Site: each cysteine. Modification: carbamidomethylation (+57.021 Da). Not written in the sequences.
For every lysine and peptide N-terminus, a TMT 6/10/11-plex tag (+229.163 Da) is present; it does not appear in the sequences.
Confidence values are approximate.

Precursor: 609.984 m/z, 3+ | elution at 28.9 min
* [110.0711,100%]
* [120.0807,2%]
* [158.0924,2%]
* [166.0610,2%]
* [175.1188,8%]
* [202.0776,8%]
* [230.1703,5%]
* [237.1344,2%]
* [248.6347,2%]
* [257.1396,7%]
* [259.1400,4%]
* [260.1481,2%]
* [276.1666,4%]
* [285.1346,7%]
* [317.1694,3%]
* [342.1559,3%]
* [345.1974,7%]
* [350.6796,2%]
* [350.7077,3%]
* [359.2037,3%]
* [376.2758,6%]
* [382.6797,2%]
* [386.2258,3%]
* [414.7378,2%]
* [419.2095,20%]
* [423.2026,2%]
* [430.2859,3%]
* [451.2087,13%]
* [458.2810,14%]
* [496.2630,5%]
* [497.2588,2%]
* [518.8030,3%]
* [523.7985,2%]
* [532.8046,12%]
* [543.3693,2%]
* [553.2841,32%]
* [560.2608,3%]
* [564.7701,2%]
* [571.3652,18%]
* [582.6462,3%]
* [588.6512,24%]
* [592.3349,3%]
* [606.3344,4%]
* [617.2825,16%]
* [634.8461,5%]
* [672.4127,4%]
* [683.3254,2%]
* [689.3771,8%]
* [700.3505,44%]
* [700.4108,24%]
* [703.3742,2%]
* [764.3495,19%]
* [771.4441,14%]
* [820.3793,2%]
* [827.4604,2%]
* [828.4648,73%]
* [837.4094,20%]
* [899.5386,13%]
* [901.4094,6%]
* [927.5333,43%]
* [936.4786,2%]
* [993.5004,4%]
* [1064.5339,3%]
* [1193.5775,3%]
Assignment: DLLEAGVHFGHM(+15.99)TR
Match probability: 0.99
Other possibilities: none found
Mods: oxidation on M12
Molecular formula: C77[13C]4H127N22[15N]O23S
Calculated monoisotopic mass: 1826.9300 Da
Intensity explained: 92%
Backbone bonds with an ion: 13 of 13
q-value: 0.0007
Stretches of unproven order: none
Assigned peaks:
110.0711 imm. H
120.0807 imm. F
158.0924 y1-NH3
175.1188 y1
230.1703 whole tag
237.1344 int(VH)
257.1396 int(HF-CO)
259.1400 y2-NH3
276.1666 y2
285.1346 int(HF)
342.1559 int(HFG)
345.1974 b1
350.6796 y6-CH4SO++
359.2037 y3-CH4SO
382.6797 y6++
419.2095 y7-CH4SO++
423.2026 y3
430.2859 a2
451.2087 y7++
458.2810 b2
496.2630 y4-CH4SO
523.7985 b8-H2O++
532.8046 b8++
543.3693 a3
553.2841 y5-CH4SO
560.2608 y4
564.7701 y10++
571.3652 b3
588.6512 precursor-CH4SO+++
606.3344 b9++
617.2825 y5
634.8461 b10++
672.4127 a4
700.3505 y6-CH4SO
700.4108 b4
703.3742 b11++
764.3495 y6
771.4441 b5
828.4648 b6
837.4094 y7-CH4SO
899.5386 a7
901.4094 y7
927.5333 b7
936.4786 y8-CH4SO
993.5004 y9-CH4SO
1064.5339 y10-CH4SO
1193.5775 y11-CH4SO

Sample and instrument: The biological source of the sample is Chryseobacterium sp. P567. Recorded for this sample: strain: WX1; material: cells; time: 24 h; medium: doxycycline degradation medium. The protein sample was treated with trypsin for digestion. Data were collected with HCD fragmentation on Orbitrap Exploris 480.